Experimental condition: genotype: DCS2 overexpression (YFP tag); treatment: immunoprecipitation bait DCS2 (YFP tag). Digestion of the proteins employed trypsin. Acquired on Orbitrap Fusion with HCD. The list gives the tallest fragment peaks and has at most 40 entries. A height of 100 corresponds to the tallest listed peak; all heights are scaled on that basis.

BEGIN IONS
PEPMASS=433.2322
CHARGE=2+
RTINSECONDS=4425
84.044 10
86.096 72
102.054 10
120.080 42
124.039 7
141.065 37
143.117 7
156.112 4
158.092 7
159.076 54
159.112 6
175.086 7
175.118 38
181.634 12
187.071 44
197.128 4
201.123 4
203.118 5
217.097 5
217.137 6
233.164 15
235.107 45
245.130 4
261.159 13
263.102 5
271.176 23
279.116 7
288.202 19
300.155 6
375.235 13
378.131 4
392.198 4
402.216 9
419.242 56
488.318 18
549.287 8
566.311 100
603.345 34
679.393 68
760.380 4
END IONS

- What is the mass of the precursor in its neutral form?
  864.450 Da, where the mass equals 2 times (m/z − 1.00728).

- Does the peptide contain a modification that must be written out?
  No modification to report.

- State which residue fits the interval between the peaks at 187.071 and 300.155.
  The gap amounts to 113.084; the matching residue is leucine or isoleucine (L/I) at residue mass 113.084.

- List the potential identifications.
  GELFMLR 99%

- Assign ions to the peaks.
  84.044,Imm-E-H2O
86.096,Imm-L/I
102.054,Imm-E
120.080,Imm-F
158.092,y1-NH3
159.076,a2
175.118,y1
187.071,b2
217.137,internal ML-CO
233.164,internal LF-CO
245.130,internal ML
261.159,internal LF
271.176,y2-NH3
279.116,internal FM
288.202,y2
300.155,b3
392.198,internal LFM
402.216,y3-NH3
419.242,y3
549.287,y4-NH3
566.311,y4
679.393,y5

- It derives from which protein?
  Large ribosomal subunit protein uL29c (RPL29, Q9FJP3), residues 87 to 93; it is shared, with other genes numbering 1.